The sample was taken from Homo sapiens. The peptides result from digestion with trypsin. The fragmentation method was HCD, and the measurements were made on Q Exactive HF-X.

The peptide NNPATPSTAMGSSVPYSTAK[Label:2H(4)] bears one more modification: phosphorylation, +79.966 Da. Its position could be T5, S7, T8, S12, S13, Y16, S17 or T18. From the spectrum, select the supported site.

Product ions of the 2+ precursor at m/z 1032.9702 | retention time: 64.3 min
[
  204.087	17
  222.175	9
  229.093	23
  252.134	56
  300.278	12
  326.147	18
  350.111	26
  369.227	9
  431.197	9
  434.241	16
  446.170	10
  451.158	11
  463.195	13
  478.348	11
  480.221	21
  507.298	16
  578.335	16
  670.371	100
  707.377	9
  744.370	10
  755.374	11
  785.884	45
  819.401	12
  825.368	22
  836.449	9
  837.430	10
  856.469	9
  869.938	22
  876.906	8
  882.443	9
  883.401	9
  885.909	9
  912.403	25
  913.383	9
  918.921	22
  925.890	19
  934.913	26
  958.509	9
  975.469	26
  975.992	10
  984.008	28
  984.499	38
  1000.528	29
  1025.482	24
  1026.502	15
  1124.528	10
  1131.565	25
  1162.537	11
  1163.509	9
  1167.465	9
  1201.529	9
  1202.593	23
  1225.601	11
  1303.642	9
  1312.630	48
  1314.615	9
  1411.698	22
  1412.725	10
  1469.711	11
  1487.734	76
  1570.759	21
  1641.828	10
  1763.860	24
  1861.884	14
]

Judged by y15^2 at 744.370 and y15 at 1487.734, the fit is to T5 and not to S7. Evidence: y15^2 at 744.370, y13 at 1303.642 and y15 at 1487.734. Fits T5. Does not fit T8. The assignment to T5 agrees with y10 at 1000.528, y11 at 1131.565 and y15 at 1487.734, while the assignment to S12 does not. The modification is on T5: NNPAT[Phospho]PSTAMGSSVPYSTAK[Label:2H(4)].

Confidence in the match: 99%
Fragment assignments: 222.175 y2 | 229.093 b2 | 326.147 b3 | 350.111 int(PAT[Phospho]) | 480.221 b5-98 | 670.371 y6 | 744.370 y15^2 | 785.884 y16-98^2 | 856.469 y8 | 869.938 y18-98^2 | 918.921 y18^2 | 1000.528 y10 | 1131.565 y11 | 1202.593 y12 | 1303.642 y13 | 1469.711 y15-18 | 1487.734 y15 | 1570.759 y16-98